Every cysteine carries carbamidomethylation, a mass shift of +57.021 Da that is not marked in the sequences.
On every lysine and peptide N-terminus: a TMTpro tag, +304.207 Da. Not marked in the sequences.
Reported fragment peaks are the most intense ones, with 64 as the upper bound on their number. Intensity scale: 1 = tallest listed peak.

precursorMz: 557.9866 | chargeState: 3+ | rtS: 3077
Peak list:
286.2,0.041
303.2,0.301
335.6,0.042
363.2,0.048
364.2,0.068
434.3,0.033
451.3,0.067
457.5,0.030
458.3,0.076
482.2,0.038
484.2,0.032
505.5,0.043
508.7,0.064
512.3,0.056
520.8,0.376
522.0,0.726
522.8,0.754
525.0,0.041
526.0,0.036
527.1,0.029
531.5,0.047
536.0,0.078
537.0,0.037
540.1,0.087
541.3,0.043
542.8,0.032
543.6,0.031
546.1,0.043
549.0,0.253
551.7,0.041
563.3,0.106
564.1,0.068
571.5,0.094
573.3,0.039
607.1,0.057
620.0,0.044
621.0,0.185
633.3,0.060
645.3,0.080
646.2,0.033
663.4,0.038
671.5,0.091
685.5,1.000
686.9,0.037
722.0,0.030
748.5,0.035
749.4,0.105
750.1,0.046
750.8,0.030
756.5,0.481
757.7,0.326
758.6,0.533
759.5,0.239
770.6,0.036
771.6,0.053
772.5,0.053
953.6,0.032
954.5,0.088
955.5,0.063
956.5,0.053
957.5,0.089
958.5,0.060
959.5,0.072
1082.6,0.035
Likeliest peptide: ERPVQLGGVEQR (confidence 0.99)
Molecular formula: C65[13C]7H123N21[15N]2O22
Theoretical neutral mass: 1670.9389 Da
Precursor mass error: -0.5 ppm
Bond coverage: 8 of 11
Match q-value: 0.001
Species: Homo sapiens
Measured neutral mass: 1670.938 Da
Order not fixed by the main ion series: P3-Q5
Ion assignments: 303.2 y2+, 645.3 y6+, 758.6 y7+, 1082.6 y10+, 620.0 y11++, 434.3 b1+, 571.5 b8++, 621.0 b9++, 685.5 b10++, 749.4 b11++, 646.2 y6+ M+1, 759.5 y7+ M+1

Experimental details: Sampled organism(s): Homo sapiens. Experimental condition: strain: HEK293; material: streptavidin pulldown of cell lysate; extract: biotinylated proteins (BASU proximity labelling, streptavidin enrichment); mixed conditions: ZIKV sfRNA-BoxB or control RNA motif, Zika virus or mock infection. The proteins had been digested by trypsin. Fragmentation by CID; spectra measured on Q Exactive HF. Fragment m/z values are accurate only to about 0.5.